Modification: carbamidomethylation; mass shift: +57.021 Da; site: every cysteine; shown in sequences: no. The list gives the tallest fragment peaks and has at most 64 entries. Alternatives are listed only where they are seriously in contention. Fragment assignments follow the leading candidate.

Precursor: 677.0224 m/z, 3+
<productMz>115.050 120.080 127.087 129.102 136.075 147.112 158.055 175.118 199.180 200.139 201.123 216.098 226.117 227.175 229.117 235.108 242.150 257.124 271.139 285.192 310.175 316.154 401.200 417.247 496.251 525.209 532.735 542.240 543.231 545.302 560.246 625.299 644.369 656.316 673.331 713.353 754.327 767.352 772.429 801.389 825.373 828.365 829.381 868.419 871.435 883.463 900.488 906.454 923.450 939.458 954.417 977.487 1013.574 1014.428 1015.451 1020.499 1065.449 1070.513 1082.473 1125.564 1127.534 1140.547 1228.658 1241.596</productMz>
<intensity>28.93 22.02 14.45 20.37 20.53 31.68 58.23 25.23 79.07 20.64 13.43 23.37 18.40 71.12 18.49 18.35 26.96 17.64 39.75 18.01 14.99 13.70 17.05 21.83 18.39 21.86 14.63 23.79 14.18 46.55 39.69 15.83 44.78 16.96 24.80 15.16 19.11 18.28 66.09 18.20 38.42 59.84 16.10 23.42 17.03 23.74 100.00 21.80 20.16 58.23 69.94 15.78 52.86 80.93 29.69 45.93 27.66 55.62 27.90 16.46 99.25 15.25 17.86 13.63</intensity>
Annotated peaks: 175.118 = y1, 257.124 = b2, 417.247 = y3, 542.240 = b5-H2O, 545.302 = y4, 560.246 = b5, 644.369 = y5, 673.331 = b6, 772.429 = y6, 801.389 = b7, 883.463 = y7-NH3, 900.488 = y7, 1013.574 = y8, 1228.658 = y10
Ranking:
1. QQMTALQSQLQQVQLER (prob. 90%)
Mods: none
Formula: C84H145N27O29S
Calculated monoisotopic mass: 2028.0422 Da
Precursor error: +1.5 ppm
Intensity explained: 26%
Bonds covered: 11 of 16
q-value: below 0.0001
Source protein: Golgin subfamily A member 3 (GOLGA3, Q08378)
Residues: 538-554
Organism: Homo sapiens

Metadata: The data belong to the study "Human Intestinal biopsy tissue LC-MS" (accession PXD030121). The sample was obtained from Homo sapiens. Conditions of this sample: material: colon biopsy tissue; clinical group: severe ulcerative colitis; treatment: none (no infliximab history). The protein sample was treated with trypsin for digestion. MS/MS on Orbitrap Exploris 480, fragmentation by HCD.